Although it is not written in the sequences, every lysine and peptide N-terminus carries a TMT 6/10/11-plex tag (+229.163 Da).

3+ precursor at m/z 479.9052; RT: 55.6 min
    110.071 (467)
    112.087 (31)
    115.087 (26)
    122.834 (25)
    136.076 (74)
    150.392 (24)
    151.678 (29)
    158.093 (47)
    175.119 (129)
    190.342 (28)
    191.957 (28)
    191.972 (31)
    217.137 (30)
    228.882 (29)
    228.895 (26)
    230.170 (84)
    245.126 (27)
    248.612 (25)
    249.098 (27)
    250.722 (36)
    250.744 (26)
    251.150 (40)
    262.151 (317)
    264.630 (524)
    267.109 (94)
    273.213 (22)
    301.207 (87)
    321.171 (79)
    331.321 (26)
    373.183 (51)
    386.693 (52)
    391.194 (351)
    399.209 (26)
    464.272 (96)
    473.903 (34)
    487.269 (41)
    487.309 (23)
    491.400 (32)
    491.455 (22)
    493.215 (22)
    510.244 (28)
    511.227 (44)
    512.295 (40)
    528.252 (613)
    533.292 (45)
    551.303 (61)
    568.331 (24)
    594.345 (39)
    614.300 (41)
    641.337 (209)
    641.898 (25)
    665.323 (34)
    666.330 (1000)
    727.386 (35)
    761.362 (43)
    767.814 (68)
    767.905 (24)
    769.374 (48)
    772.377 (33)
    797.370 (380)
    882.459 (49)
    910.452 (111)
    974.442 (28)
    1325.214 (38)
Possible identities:
  AYSDMLHESR 99%
PTMs: only the fixed ones
Monoisotopic mass: 1436.6921 Da
Error: +1.2 ppm
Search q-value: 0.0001
Observed mass: 1436.694 Da
Order not fixed by the main ion series: none
What each peak is: 110.071 -> imm. H, 112.087 -> imm. R-NH3, 136.076 -> imm. Y, 158.093 -> y1-NH3, 175.119 -> y1, 230.170 -> whole tag, 245.126 -> y2-NH3, 249.098 -> int(HE-H2O), 251.150 -> int(LH), 262.151 -> y2, 264.630 -> y4 2+, 267.109 -> int(HE), 273.213 -> a1, 301.207 -> b1, 321.171 -> y5 2+, 373.183 -> y3-H2O, 386.693 -> y6 2+, 391.194 -> y3, 464.272 -> b2, 473.903 -> precursor-H2O 3+, 510.244 -> y4-H2O, 511.227 -> y4-NH3, 528.252 -> y4, 533.292 -> b3-H2O, 551.303 -> b3, 641.337 -> y5, 666.330 -> b4, 769.374 -> a5, 772.377 -> y6, 797.370 -> b5, 882.459 -> a6, 910.452 -> b6, 974.442 -> y8

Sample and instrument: The biological material was derived from Lacticaseibacillus rhamnosus. Conditions of this sample: strain: BS-Pro-8 (KCTC 15876BP); material: bacterial vesicles (extracellular vesicles and cell-derived vesicles, pooled); method: TMT 6-plex, nano-LC C18, Orbitrap Exploris 480; tmt channels: extracellular vesicles and cell-derived vesicles. Digest: trypsin. Dissociation method: HCD.